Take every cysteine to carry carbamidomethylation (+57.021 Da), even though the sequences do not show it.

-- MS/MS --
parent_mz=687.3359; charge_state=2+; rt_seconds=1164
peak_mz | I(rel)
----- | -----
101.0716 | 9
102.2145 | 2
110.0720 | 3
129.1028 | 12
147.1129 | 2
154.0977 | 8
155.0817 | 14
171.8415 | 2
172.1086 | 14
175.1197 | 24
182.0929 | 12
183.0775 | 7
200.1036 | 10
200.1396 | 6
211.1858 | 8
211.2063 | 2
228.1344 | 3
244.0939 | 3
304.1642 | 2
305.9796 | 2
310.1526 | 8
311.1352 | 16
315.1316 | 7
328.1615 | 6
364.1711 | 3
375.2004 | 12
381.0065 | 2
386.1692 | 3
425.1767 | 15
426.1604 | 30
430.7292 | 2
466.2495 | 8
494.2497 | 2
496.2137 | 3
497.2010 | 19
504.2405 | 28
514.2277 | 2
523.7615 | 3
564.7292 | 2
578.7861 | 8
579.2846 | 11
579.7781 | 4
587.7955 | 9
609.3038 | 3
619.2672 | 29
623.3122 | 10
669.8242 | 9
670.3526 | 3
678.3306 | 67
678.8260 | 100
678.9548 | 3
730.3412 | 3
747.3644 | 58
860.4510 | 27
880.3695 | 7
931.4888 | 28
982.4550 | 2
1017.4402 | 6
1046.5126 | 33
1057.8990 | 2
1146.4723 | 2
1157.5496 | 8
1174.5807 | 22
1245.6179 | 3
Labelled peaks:
y1 175.1197
y2 304.1642
y3 375.2004
y4 504.2405
y5 619.2672
y6 747.3644
y7 860.4510
y7^2 430.7292
y8 931.4888
y8^2 466.2495
y9 1046.5126
y9^2 523.7615
y10 1174.5807
y10^2 587.7955
y11 1245.6179
y11^2 623.3122
b2 200.1036
b3 328.1615
b5 514.2277
y6-17 730.3412
y10-17 1157.5496
y10-18^2 578.7861
y10-17^2 579.2846
b2-18 182.0929
b2-17 183.0775
b3-18 310.1526
b3-17 311.1352
b4-18 425.1767
b4-17 426.1604
b5-18 496.2137
b5-17 497.2010
b6-18 609.3038
b9-17 982.4550
a1 101.0716
a2 172.1086
p-18^2 678.3306
p-17^2 678.8260
internal QD 244.0939
internal AQD 315.1316
internal AQDA 386.1692
Possible peptides:
1. QAQDAIKDEAER: 99%
Mods: none
Precursor mass error: -0.7 ppm
Intensity explained: 86%
Protein: Small ribosomal subunit protein uS2 (rpsB, Q185S8)
Neutral mass: 1372.657 Da

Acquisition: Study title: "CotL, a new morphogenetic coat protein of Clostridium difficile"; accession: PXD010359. Species sampled: Clostridioides difficile 630. The study characterises CotL, a spore coat protein of Clostridioides difficile needed for assembly of the spore coat and exosporium. Shotgun proteomics of purified spores was used to identify spore proteins. Only one run, from strain 630 spores, is deposited here. Recorded for this sample: strain: 630; material: spores; extract: total spore proteins, urea 8 M. Digestion of the proteins employed trypsin. Acquisition: HCD on Q Exactive HF.